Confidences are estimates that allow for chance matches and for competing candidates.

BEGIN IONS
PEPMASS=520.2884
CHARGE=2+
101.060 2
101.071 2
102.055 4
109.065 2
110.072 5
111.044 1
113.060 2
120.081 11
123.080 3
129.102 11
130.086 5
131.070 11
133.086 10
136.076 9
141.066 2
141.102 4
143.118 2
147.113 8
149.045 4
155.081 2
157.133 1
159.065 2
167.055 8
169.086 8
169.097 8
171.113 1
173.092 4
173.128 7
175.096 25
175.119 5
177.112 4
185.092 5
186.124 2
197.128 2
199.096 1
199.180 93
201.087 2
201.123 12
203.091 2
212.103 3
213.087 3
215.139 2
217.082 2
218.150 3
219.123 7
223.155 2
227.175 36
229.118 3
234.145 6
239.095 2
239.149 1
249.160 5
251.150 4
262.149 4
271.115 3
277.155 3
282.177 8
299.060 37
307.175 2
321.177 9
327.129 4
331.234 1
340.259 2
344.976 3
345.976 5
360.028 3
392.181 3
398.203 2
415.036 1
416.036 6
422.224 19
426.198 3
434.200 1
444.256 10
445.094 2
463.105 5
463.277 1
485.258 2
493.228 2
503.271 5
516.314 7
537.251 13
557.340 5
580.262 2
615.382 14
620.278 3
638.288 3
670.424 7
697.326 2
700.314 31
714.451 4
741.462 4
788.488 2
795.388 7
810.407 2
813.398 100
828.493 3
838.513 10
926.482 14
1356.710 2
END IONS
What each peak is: 147.113 [y1 +K], 234.145 [y2 +S], 321.177 [y3 +S], 422.224 [y4 +T], 537.251 [y5 +D], 700.314 [y6 +Y], 813.398 [y7 +L], 926.482 [y8 +I], 227.175 [b2 +II], 340.259 [b3 +L], 129.102 [y1-H2O], 130.086 [y1-NH3], 795.388 [y7-H2O], 199.180 [a2], 217.082 [int DT], 249.160 [int LY-CO], 277.155 [int LY], 392.181 [int LYD], 493.228 [int LYDT], 136.076 [Y immonium]
Proposed peptides:
1) IILYDTSSK - confident
Calculated monoisotopic mass: 1038.5597 Da; Error: +2.4 ppm; Protein match: Protein NEDD1 (NEDD1, Q8NHV4); Residues: 231-239; Organism: Homo sapiens; Order not fixed by the main ion series: none

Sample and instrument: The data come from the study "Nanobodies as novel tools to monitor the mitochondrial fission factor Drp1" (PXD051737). Sample species: Homo sapiens. Conditions of this sample: strain: U2OS; material: cell lysate pull-down (bound fraction); extract: nanotrap immunoprecipitation. Digestion enzyme: trypsin. Acquisition instrument: Q Exactive HF. Note that fragments of known charge are reported as if singly charged.